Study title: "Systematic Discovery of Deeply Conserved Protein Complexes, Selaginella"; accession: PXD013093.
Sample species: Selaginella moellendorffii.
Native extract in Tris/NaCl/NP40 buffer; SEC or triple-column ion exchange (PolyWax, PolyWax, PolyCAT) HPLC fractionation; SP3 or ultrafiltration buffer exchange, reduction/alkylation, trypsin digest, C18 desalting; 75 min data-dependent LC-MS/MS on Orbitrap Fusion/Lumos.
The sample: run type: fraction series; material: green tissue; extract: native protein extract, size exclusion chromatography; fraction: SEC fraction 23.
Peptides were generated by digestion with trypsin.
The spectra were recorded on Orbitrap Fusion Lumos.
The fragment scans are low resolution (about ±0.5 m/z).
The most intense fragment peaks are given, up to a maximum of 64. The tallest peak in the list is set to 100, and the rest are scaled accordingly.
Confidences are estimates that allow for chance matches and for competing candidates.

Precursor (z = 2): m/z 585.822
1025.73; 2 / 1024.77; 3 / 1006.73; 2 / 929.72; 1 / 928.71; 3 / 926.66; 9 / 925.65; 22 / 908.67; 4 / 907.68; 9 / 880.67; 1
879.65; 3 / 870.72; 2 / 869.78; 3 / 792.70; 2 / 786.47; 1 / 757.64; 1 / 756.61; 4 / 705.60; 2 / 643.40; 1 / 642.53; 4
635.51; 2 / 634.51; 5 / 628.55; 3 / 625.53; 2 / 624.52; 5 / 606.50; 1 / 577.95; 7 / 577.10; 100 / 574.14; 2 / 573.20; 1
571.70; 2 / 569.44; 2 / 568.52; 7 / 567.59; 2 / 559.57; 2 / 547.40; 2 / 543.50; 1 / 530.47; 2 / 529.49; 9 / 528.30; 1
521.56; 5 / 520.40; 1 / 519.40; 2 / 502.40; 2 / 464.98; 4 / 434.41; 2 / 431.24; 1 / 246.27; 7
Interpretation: ELGDKVPADVK - very high
Modified residues: none
Monoisotopic mass: 1169.6292 Da
Intensity explained: 73%
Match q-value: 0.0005
Neutral mass: 1169.629 Da
Residues the ladder does not order: G3-D4, P7-D9, V10-K11
Ions assigned:
246.27 y2
464.98 y9++
521.56 y10++
529.49 y5
530.47 y5 13C
577.10 precursor-H2O++
624.52 b6-H2O
628.55 y6
642.53 b6
643.40 b6 13C
756.61 y7
757.64 y7 13C
792.70 b8-H2O
907.68 b9-H2O
925.65 b9
926.66 b9 13C
928.71 y9
929.72 y9 13C